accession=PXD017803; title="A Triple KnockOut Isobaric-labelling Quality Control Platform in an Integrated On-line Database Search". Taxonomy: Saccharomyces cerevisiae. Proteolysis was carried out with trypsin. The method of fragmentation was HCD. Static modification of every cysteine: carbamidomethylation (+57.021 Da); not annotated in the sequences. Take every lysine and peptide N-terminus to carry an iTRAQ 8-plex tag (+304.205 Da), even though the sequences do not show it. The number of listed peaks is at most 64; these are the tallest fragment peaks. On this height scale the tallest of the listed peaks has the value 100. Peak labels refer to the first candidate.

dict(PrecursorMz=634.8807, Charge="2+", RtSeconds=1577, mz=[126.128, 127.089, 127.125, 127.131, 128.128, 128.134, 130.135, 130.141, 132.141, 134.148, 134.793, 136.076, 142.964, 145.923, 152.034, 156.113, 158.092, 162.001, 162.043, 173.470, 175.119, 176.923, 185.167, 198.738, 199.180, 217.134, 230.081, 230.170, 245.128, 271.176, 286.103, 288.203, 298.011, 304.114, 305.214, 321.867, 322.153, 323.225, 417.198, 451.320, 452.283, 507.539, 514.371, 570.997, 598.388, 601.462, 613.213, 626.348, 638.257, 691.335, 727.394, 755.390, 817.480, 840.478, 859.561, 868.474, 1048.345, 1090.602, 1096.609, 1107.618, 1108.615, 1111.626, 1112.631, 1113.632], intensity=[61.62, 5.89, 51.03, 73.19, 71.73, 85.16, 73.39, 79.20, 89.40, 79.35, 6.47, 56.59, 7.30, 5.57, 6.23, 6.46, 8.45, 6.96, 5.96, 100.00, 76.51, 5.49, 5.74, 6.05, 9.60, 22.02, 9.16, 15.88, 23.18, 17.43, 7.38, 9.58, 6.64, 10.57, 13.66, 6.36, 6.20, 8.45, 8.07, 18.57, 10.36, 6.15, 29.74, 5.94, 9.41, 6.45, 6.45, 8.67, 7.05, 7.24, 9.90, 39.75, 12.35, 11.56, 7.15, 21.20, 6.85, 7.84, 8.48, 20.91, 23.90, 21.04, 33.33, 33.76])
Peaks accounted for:
  175.119 y1 +R
  288.203 y2 +L
  514.371 y4 +LL
  817.480 y7 +SSE
  452.283 b1 +F
  626.348 b3 +SS
  755.390 b4 +E
  868.474 b5 +L
  158.092 y1-17
  271.176 y2-17
  727.394 a4
  840.478 a5
  305.214 cleaved tag
Peptide: FSSELLLR (confidence 0.99)
Elemental formula: C51[13C]7H97N14[15N]O16
Theoretical neutral mass: 1267.7443 Da
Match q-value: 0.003